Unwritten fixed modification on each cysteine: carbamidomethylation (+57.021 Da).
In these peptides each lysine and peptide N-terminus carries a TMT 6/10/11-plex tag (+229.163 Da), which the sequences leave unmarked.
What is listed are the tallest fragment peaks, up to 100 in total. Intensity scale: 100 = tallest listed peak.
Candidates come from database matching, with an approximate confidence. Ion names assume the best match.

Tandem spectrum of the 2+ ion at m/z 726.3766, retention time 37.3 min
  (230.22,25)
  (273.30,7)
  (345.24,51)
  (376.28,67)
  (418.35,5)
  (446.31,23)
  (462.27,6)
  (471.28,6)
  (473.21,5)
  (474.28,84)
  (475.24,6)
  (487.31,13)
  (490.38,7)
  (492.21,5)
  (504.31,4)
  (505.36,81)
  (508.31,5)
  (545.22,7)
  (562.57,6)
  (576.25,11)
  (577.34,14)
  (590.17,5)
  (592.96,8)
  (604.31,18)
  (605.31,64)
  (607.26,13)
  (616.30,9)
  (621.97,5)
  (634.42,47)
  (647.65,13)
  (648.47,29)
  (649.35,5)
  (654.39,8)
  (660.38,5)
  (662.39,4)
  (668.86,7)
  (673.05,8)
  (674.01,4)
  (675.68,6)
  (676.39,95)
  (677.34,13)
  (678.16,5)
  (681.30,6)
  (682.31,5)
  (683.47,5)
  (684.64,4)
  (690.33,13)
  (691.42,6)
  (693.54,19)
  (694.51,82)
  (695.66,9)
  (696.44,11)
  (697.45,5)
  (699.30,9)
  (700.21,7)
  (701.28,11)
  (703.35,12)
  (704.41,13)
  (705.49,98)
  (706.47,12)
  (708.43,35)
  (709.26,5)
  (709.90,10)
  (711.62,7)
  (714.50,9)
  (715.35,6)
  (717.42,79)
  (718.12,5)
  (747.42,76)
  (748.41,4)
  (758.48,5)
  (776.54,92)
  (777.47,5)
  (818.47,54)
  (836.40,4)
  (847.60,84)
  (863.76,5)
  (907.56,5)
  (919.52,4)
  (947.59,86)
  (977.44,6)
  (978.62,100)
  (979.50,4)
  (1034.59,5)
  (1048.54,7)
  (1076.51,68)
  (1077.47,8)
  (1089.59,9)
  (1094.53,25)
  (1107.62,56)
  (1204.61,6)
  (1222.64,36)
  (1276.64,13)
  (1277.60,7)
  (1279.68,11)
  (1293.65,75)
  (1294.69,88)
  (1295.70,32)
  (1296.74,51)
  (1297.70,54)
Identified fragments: {"b1": 345.24, "y1": 376.28, "a2": 446.31, "b2": 474.28, "b2 M+1": 475.24, "y2-H2O": 487.31, "y2": 505.36, "a3": 577.34, "b3": 605.31, "y3": 634.42, "b4": 676.39, "b4 M+1": 677.34, "y4": 705.49, "y4 M+1": 706.47, "precursor-H2O++": 717.42, "b5": 747.42, "b5 M+1": 748.41, "y5-H2O": 758.48, "y5": 776.54, "y5 M+1": 777.47, "b6": 818.47, "y6": 847.60, "a7": 919.52, "b7": 947.59, "y7": 978.62, "y7 M+1": 979.50, "a8": 1048.54, "b8": 1076.51, "b8 M+1": 1077.47, "y8-H2O": 1089.59, "y8": 1107.62}
Potential peptides:
- DEMAAAEEK (prob. 99%)
Theoretical neutral mass: 1450.7379 Da
Intensity explained: 59%
Protein's organism: Homo sapiens
Stretches of unproven order: none

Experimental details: Derived from Homo sapiens. The sample: run type: fraction series; strain: Jurkat; material: cells; health: T-cell acute lymphoblastic leukemia cell line; time: 4 hours; tmt channels: vehicle (DMSO) x3, ALV1 1 µM, ALV2 1 µM; fraction: 13. Proteolysis: trypsin. The spectra come from Orbitrap Fusion Lumos, and fragmentation was by CID. Fragment masses are of low resolution, good to about 0.5 m/z.